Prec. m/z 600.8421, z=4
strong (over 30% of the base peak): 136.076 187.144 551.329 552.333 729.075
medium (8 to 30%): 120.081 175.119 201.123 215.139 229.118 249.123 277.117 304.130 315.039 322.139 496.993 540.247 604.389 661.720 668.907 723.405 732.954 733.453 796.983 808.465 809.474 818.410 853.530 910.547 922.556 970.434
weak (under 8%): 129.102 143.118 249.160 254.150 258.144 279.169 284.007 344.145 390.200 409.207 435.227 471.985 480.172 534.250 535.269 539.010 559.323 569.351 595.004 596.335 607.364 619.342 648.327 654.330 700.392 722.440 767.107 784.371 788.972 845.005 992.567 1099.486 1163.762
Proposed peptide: TLSDYNIQKESTLHLVLRLR selected as M+1
Certainty: probable, 90%
PTMs: none
Formula: C106H179N31O32
Theoretical neutral mass: 2398.3332 Da
Intensity explained: 41%
Measured neutral mass: 2399.339 Da (M+1 peak)
Stretches of unproven order: T1-L2, S3-D4, S11-L19
Labelled peaks:
175.119,y1
604.389,y10++
668.907,y11++
732.954,y12++
796.983,y13++
853.530,y14++
569.351,y14+++
910.547,y15++
607.364,y15+++
661.720,y16+++
729.075,y18+++
215.139,b2
845.005,y14-NH3++
187.144,a2
596.335,parent-NH3++++
480.172,int. SDYN
136.076,immonium Y
733.453,y12++ 13C

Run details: Biological source: Homo sapiens. Protease used: trypsin. Which fragmentation method? HCD.